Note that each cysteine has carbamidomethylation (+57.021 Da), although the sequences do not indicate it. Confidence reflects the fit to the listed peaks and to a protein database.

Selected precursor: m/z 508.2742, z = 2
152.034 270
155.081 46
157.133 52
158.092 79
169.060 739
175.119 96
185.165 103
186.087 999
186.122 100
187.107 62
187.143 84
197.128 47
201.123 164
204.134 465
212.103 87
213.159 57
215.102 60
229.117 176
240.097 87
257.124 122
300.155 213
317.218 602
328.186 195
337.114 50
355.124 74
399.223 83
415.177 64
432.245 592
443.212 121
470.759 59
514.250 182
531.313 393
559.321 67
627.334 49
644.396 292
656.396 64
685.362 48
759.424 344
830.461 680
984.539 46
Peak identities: 204.134 -> y2; 317.218 -> y3; 432.245 -> y4; 531.313 -> y5; 644.396 -> y6; 759.424 -> y7; 830.461 -> y8; 186.087 -> b2; 257.124 -> b3; 186.122 -> y2-H2O; 187.107 -> y2-NH3; 470.759 -> y9-H2O++; 169.060 -> b2-NH3; 240.097 -> b3-NH3; 355.124 -> b4-NH3; 158.092 -> a2; 185.165 -> int LV-CO; 201.123 -> int DL-CO; 213.159 -> int LV; 215.102 -> int VD; 229.117 -> int DL; 300.155 -> int ADL; 328.186 -> int DLV; 399.223 -> int ADLV; 443.212 -> int DLVD
First choice: GQADLVDLGK, probability 99%
Formula: C43H74N12O16
Error: -0.7 ppm
Cleavages seen: 7 of 9
Source protein: PaxA, putative (SPO0227, Q5LX13)
Residues: 398-407
Neutral mass: 1014.534 Da
Order not fixed by the main ion series: G1-Q2, G9-K10

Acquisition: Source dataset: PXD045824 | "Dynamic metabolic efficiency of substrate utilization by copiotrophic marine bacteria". The study's record names Alteromonas macleodii and Ruegeria pomeroyi DSS-3. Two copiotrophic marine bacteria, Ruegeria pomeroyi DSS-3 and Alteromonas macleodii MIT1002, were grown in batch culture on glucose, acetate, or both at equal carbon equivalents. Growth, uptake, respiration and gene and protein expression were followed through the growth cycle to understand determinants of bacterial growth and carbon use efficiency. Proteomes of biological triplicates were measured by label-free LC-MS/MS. Sample conditions: strain: DSS-3; material: cells; medium: acetate. Cleavage enzyme: trypsin. The experiment used Orbitrap Fusion as its mass spectrometer.